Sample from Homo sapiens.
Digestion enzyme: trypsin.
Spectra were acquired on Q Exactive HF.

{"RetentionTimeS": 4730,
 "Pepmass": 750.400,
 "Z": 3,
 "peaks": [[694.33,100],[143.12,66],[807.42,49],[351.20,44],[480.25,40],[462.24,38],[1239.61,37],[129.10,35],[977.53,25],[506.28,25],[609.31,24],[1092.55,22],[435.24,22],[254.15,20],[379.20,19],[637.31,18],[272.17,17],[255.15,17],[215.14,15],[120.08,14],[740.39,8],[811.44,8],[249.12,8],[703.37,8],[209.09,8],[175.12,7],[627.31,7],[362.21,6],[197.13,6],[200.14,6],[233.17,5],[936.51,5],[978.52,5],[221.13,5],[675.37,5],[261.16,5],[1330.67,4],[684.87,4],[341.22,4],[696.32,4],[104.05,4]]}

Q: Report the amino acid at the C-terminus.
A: R, that is, arginine.

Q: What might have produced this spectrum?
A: [Gln->pyro-Glu]-QPGITFIAAKFDGILGMAYPR
Estimated confidence: 99%
Lower-ranked matches: none

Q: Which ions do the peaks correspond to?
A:
175.12	y1
272.17	y2
435.24	y3
506.28	y4
637.31	y5
694.33	y6
807.42	y7
977.53	y9
1092.55	y10
1239.61	y11
209.09	b2
379.20	b4
480.25	b5
627.31	b6
740.39	b7
811.44	b8
255.15	y2-NH3
462.24	b5-H2O
609.31	b6-H2O
351.20	a4
197.13	internal-IT-H2O
200.14	internal-AK
215.14	internal-IT
221.13	internal-TF-CO
233.17	internal-FI-CO
249.12	internal-TF
261.16	internal-FI
362.21	internal-ITF
104.05	immonium M
120.08	immonium F

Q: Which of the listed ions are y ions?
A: y1, y2, y3, y4, y5, y6, y7, y9, y10 and y11.